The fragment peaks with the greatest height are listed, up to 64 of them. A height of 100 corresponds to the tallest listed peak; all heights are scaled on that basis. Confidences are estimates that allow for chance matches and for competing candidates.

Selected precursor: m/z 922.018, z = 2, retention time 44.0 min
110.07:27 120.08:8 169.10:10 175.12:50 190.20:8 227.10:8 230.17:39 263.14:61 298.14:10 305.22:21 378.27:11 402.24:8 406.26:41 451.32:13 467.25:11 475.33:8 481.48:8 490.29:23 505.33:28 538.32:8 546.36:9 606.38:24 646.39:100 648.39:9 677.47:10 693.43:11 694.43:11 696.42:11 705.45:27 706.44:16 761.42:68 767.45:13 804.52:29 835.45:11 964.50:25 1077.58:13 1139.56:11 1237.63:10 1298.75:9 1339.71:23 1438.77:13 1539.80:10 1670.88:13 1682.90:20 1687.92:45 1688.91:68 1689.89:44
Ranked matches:
  [+304.2071]-TVTVVYDDSTGLIR	99%
Molecular formula: C75[13C]7H136N18[15N]2O27 | Calculated mass: 1842.0059 Da | Explained intensity: 38% | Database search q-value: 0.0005 | From protein: Glutamate receptor ionotropic, kainate 2 (Grik2, P39087) | Species: Mus musculus | Precursor neutral mass: 1842.021 Da
Interpreted peaks:
646.39: y6
761.42: y7
175.12: y1
406.26: b1
804.52: b5
505.33: b2
705.45: b4
606.38: b3
305.22: cleaved tag
378.27: a1

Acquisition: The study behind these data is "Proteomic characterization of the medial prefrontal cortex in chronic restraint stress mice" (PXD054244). Derived from Mus musculus. Medial prefrontal cortex lysed in SDS buffer with protease inhibitors, reduced with DTT, alkylated with iodoacetamide, acetone precipitated, digested, TMT labelled; LC-MS/MS on Orbitrap Fusion Lumos. The protease here was trypsin. Data acquired on Orbitrap Fusion Lumos.